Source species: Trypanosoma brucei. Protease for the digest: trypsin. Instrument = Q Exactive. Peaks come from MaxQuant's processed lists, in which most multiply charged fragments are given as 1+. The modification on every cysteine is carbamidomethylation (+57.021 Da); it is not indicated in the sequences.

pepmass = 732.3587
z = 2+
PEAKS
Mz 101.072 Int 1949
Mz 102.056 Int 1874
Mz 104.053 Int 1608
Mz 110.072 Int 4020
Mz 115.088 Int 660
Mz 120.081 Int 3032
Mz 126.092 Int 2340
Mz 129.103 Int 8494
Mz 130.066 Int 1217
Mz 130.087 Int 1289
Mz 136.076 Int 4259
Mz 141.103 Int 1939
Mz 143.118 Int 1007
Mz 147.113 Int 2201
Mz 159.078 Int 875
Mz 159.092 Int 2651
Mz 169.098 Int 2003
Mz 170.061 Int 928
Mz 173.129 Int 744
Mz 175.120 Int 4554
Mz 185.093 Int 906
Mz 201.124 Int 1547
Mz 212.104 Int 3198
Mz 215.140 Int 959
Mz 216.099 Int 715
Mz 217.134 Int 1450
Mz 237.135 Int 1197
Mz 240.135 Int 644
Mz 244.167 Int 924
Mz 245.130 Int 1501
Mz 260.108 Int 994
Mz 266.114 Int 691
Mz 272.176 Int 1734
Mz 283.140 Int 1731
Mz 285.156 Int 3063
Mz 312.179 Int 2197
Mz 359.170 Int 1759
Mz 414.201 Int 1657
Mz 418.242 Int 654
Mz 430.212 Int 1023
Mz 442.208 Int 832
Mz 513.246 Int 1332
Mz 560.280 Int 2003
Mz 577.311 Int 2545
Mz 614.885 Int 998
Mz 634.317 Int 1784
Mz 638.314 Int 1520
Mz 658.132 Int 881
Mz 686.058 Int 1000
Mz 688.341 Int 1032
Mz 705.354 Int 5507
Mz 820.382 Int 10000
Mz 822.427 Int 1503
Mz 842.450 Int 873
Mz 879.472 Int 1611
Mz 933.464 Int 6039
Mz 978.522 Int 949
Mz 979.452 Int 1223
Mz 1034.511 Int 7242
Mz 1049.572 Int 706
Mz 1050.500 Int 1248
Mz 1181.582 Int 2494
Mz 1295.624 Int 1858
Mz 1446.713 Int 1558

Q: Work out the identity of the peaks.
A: {"175.12": "y1 +R", "418.24": "y4 +TAA", "634.32": "y6 +SE", "705.35": "y7 +A", "820.38": "y8 +N[Deamidated]", "933.46": "y9 +L", "1034.51": "y10 +T", "1181.58": "y11 +F", "1295.62": "y12 +N", "169.10": "b2 +AP", "283.14": "b3 +N", "430.21": "b4 +F", "266.11": "b3-NH3", "513.25": "b5-H2O", "141.10": "a2", "359.17": "internal-PNF", "102.06": "immonium E", "120.08": "immonium F"}

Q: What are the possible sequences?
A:
  APNFTLN[Deamidated]ASETAAR [0.99]

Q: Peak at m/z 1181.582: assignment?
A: The peak at m/z 1181.582 is y11: the last 11 residues (FTLNASETAAR), charge 1+.

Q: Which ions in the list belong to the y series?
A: y1, y4, y6, y7, y8, y9, y10, y11 and y12.